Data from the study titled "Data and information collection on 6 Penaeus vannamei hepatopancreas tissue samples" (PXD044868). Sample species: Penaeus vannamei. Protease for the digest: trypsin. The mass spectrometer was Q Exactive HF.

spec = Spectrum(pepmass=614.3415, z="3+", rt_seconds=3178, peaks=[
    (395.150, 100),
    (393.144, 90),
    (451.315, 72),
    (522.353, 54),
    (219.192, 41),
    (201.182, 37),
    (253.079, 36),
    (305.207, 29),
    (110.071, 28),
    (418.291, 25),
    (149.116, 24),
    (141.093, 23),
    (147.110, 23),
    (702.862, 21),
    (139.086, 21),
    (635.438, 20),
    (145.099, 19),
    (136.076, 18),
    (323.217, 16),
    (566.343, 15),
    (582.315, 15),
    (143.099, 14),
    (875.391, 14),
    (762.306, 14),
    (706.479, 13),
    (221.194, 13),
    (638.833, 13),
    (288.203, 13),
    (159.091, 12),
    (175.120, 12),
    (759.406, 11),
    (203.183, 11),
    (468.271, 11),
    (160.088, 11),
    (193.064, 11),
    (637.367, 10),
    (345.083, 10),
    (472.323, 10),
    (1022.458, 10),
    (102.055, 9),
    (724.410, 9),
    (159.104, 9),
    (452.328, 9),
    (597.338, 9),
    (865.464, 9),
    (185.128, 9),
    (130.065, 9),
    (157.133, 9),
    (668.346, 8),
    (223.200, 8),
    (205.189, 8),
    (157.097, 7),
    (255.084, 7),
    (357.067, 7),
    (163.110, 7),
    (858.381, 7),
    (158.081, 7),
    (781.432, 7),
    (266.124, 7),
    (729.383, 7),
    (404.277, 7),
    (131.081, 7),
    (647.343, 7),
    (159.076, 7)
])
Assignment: TAM[+15.9949]NVNDIFLAIAK[+304.2054]
Certainty: 0.99
Modified residues: oxidation on M3 and an iTRAQ 8-plex tag on K14
Molecular formula: C75[13C]7H137N20[15N]O24S
Mass error: -2.4 ppm
Intensity explained: 19%
Cleavages seen: 7 of 13
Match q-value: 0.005
Observed mass: 1840.003 Da
Fragment assignments:
145.099: a2+
451.315: y1+
522.353: y2+
635.438: y3+
706.479: y4+
762.306: b7+
875.391: b8+
1022.458: b9+